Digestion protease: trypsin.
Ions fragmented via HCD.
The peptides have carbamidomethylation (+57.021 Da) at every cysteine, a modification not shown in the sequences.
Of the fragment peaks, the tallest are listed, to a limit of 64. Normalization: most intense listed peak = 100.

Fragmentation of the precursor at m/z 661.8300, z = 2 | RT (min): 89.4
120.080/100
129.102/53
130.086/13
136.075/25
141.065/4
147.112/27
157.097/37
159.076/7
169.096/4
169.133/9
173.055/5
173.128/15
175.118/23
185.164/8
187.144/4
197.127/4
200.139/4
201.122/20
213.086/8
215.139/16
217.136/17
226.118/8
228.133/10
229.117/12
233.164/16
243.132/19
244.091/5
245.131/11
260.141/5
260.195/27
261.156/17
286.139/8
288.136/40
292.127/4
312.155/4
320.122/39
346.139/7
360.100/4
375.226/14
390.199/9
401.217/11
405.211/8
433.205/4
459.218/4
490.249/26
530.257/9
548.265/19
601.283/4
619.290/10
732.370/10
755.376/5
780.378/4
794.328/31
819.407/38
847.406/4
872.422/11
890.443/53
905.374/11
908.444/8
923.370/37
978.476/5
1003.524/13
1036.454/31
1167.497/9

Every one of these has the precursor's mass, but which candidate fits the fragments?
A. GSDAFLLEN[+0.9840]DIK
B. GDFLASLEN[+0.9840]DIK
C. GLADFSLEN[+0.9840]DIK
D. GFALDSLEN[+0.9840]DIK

GDFLASLEN[+0.9840]DIK, labeled B. Number of matched b and y ions: 6 for A, 12 for B, 7 for C and 7 for D.

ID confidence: 90%
Identified fragments: [(147.11, "y1"), (260.20, "y2"), (375.23, "y3"), (490.25, "y4"), (619.29, "y5"), (732.37, "y6"), (819.41, "y7"), (890.44, "y8"), (1003.52, "y9"), (173.06, "b2"), (320.12, "b3"), (433.21, "b4"), (129.10, "y1-H2O"), (130.09, "y1-NH3"), (601.28, "y5-H2O"), (292.13, "a3"), (405.21, "a4"), (360.10, "internal EN[+0.9840]D"), (120.08, "F immonium")]